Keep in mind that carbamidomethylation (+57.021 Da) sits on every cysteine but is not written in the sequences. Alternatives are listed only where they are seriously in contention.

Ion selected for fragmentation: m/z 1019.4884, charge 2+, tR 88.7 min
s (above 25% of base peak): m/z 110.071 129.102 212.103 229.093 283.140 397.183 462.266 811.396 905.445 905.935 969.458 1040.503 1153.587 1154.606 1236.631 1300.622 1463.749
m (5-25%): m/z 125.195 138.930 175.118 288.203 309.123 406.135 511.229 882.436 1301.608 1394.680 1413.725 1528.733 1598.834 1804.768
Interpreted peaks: 175.118 (y1); 462.266 (y4); 811.396 (y7); 882.436 (y8); 969.458 (y9); 1040.503 (y10); 1153.587 (y11); 1300.622 (y12); 1413.725 (y13); 905.445 (y17^2); 229.093 (b2); 511.229 (b5); 1236.631 (y12-CH4SO); 1463.749 (y14-CH4SO); 309.123 (b3-NH3); 212.103 (int. NP); 283.140 (int. PNA); 397.183 (int. NPNA)
Peptide call: NNPNANLM[Oxidation]LASASFDSTVR [very high]
Modifications: oxidation on M8 | Molecular formula: C84H136N26O31S | Precursor error: +1.8 ppm | Explained intensity: 69% | Bond coverage: 11 of 18 | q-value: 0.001 | Protein: F-box-like/WD repeat-containing protein TBL1XR1 (Tbl1xr1, Q8BHJ5) | Protein positions: 407-425 | Organism: Mus musculus | Precursor neutral mass: 2036.962 Da | Cleavage: one end was not made by the enzyme | Order not fixed by the main ion series: P3-A5, S13-D15, S16-V18

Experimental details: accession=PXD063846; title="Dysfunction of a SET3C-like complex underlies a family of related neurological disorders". Material from Mus musculus was analysed. Sample conditions: strain: Flp-In T-REx 293; material: cells; genotype: TBLR1 knockout; treatment: bait: wild-type TBLR1-mCherry. Peptides were generated by digestion with trypsin. Fragmentation type: HCD.